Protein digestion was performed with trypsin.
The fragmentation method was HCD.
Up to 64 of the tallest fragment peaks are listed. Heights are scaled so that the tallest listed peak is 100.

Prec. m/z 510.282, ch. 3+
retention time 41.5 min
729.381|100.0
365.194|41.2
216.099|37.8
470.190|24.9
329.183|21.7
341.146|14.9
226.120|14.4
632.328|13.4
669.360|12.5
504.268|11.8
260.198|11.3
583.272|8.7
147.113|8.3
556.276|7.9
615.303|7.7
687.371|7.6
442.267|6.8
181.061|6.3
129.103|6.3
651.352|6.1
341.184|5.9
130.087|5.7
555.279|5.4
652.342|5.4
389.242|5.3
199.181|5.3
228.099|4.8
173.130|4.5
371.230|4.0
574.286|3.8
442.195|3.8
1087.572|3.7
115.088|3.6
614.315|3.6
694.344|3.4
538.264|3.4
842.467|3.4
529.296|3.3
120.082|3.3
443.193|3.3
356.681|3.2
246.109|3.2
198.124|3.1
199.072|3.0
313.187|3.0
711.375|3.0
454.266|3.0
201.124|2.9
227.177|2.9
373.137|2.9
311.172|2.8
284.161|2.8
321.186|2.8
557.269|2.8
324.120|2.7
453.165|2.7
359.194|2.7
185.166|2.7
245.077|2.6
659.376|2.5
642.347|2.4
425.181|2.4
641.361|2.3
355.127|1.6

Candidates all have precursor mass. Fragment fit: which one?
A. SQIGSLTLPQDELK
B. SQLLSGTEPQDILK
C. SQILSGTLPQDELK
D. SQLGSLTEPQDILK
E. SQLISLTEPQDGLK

Final answer: C, SQILSGTLPQDELK. Series b and y, matched ions: 11 for A, 9 for B, 14 for C, 6 for D and 7 for E.

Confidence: 99%
Explained peaks:
129.103  y1-18
130.087  y1-17
147.113  y1
173.130  int. LS-28
198.124  int. PQ-28
199.072  b2-17
199.181  int. IL-28
201.124  int. LS
216.099  b2
226.120  int. PQ
227.177  int. IL
228.099  int. SGT-18
245.077  int. DE
246.109  int. SGT
260.198  y2
311.172  b3-18
329.183  b3
341.146  int. PQD
355.127  int. QDE-18
356.681  y6-17^2+
359.194  int. LSGT
365.194  y6^2+
371.230  y3-18
373.137  int. QDE
389.242  y3
442.267  b4
470.190  int. PQDE
504.268  y4
529.296  b5
583.272  int. PQDEL
614.315  y5-18
615.303  y5-17
632.328  y5
659.376  a7
669.360  b7-18
687.371  b7
711.375  y6-18
729.381  y6
842.467  y7
1087.572  y10